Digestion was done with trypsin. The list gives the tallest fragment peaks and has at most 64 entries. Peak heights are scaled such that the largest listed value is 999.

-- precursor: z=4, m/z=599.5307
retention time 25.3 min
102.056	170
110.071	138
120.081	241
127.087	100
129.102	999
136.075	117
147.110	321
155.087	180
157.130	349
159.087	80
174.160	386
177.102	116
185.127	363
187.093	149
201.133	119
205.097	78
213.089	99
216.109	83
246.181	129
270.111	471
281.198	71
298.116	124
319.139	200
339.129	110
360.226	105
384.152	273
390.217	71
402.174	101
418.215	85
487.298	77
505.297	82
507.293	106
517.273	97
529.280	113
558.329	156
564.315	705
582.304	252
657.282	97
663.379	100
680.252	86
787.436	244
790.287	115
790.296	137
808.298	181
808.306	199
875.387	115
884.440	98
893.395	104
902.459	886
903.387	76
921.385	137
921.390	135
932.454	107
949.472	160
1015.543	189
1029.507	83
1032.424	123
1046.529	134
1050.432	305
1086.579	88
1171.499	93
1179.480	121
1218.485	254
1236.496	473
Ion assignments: [(102.06, "a1"), (110.07, "H immonium"), (120.08, "F immonium"), (129.10, "y1-18"), (213.09, "b2-64"), (246.18, "y2"), (270.11, "int(PGD)"), (319.14, "int(GFN)"), (360.23, "y3"), (384.15, "int(PGDN)"), (507.29, "y4"), (564.32, "y5"), (663.38, "y6"), (680.25, "b5"), (790.30, "b6-18"), (808.31, "b6"), (893.40, "a7"), (903.39, "b7-18"), (921.39, "b7"), (932.45, "y9-17"), (949.47, "y9"), (1029.51, "y10-17"), (1032.42, "b8-18"), (1046.53, "y10"), (1050.43, "b8"), (1179.48, "b9"), (1218.49, "b10-18"), (1236.50, "b10")]
Possible sequences:
1. EM(ox)HHEQLEEGLPGDNVGFNVK | high
Molecular formula: C102H155N29O36S
Calculated monoisotopic mass: 2394.0910 Da
Matched intensity: 51%
Precursor neutral mass: 2394.094 Da
Specificity: one end was not made by the enzyme
Stretches of unproven order: E1-E5, G13-N15, V20-K21